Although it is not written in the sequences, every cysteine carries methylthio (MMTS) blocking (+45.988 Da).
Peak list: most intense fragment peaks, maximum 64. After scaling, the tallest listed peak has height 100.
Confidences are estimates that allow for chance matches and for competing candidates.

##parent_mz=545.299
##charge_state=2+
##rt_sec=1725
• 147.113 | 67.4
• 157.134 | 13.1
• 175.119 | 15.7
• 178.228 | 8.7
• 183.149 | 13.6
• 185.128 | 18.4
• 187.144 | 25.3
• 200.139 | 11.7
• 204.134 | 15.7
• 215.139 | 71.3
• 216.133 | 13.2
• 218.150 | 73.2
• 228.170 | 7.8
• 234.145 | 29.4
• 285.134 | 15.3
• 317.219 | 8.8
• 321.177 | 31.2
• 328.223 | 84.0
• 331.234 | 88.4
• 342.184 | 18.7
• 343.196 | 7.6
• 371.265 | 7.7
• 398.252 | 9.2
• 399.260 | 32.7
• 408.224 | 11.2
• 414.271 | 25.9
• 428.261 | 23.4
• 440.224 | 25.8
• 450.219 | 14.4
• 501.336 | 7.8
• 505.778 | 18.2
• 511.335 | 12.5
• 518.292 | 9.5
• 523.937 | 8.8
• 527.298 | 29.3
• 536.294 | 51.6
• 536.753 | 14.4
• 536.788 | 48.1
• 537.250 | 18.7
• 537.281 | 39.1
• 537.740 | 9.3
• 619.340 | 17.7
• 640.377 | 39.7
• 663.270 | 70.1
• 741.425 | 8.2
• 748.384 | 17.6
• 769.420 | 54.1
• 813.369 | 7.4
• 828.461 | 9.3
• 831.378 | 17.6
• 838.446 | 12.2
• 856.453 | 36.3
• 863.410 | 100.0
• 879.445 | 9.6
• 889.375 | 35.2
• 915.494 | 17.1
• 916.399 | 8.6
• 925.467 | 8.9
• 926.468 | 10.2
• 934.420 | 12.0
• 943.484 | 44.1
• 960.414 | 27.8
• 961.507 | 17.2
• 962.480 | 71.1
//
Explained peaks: 147.113: y1, 216.133: y2-H2O, 234.145: y2, 321.177: y3, 398.252: b3, 450.219: y4, 511.335: b4, 536.294: precursor-H2O^2+, 536.788: precursor-NH3^2+, 640.377: b5, 741.425: a6, 769.420: b6, 828.461: a7, 838.446: b7-H2O, 856.453: b7, 915.494: a8, 925.467: b8-H2O, 926.468: b8-H2O isotope, 943.484: b8
Best candidate: RLQIEESSK (99%)
PTMs: none
Molecular formula: C45H80N14O17
Calculated mass: 1088.5826 Da
Cleavages seen: 6 of 8
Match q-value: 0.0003
Residues the ladder does not order: R1-Q3

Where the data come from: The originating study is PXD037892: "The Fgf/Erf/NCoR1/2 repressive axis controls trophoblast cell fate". The sample material stems from Mus musculus. Recorded for this sample: strain: TSGFP trophoblast stem cell line; material: trophoblast stem cells; genotype: Tbl1x-3xFlag overexpression; treatment: PD0325901; dose: 3 µM; extract: anti-FLAG co-immunoprecipitation of nuclear extract, on-bead digest; method: Orbitrap Fusion Lumos. The enzyme used for digestion was trypsin. Peptide fragmentation: HCD.